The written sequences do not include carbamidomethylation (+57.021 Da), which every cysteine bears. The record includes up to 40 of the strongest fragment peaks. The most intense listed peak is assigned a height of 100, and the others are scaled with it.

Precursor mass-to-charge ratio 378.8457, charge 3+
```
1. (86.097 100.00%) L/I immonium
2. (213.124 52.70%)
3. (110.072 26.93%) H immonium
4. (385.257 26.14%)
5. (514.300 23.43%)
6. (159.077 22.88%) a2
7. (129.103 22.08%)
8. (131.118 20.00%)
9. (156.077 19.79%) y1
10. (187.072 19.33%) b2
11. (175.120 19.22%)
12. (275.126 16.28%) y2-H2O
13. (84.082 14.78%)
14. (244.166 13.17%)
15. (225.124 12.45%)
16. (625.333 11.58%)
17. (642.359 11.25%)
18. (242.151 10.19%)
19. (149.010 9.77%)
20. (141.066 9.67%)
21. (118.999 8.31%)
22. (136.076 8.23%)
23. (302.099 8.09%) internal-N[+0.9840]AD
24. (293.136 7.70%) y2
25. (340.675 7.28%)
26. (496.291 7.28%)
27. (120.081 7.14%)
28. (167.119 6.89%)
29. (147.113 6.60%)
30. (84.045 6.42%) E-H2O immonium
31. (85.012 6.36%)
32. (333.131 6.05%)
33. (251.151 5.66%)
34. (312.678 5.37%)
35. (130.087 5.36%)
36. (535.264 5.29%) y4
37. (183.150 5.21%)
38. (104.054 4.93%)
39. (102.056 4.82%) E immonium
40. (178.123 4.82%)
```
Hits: {"AN[+0.9840]ADAGVEIHH": 0.65}
Observed mass: 1133.515 Da

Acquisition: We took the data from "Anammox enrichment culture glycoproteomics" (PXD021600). Species in the dataset: Candidatus Kuenenia stuttgartensis and Candidatus Brocadia sapporoensis. The sample: material: enrichment culture biomass. Digestion protease: trypsin. Setup: Q Exactive, HCD.